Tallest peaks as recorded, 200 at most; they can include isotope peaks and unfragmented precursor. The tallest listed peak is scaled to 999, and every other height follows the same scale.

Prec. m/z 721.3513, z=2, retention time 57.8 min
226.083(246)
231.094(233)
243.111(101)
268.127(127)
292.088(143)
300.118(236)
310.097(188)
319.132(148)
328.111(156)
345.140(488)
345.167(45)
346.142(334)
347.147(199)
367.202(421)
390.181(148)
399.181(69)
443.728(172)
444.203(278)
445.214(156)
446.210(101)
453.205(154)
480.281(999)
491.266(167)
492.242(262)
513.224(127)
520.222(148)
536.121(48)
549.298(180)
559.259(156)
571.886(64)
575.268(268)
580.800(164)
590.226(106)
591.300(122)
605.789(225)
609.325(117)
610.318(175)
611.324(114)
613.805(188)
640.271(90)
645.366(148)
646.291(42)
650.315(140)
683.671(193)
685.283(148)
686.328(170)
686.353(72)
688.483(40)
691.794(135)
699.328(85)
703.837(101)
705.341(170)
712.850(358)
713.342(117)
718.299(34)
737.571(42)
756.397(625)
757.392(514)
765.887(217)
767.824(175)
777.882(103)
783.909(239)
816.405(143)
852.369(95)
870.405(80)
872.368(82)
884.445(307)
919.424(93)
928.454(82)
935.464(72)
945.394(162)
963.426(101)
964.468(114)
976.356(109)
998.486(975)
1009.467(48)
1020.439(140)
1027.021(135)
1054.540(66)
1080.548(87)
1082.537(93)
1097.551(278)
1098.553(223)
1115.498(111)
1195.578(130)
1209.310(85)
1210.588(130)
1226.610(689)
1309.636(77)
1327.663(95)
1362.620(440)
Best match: NTEVNQFELGYK
How sure: 99%
PTMs: none; Molecular formula: C64H96N16O22; Calculated monoisotopic mass: 1440.6885 Da; Precursor error: -0.3 ppm; Cleavages seen: 9 of 11; Termini: one end was not made by the enzyme; Order taken from the database: G10-K12
Assigned peaks: 328.11 (b3-NH3) | 345.14 (b3) | 367.20 (y3) | 444.20 (b4) | 480.28 (y4) | 609.33 (y5) | 613.81 (y10^2+) | 712.85 (prec-NH3^2+) | 756.40 (y6) | 884.45 (y7) | 945.39 (b8-NH3) | 998.49 (y8) | 1080.55 (y9-NH3) | 1097.55 (y9) | 1098.55 (y9 13C) | 1115.50 (b10-NH3) | 1226.61 (y10) | 1309.64 (y11-H2O) | 1327.66 (y11)

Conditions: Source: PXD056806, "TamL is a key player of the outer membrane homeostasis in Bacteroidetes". The sample was prepared from Flavobacterium johnsoniae. Recorded for this sample: medium: CYE medium. Proteins were proteolysed with trypsin. For these measurements the instrument was timsTOF Pro.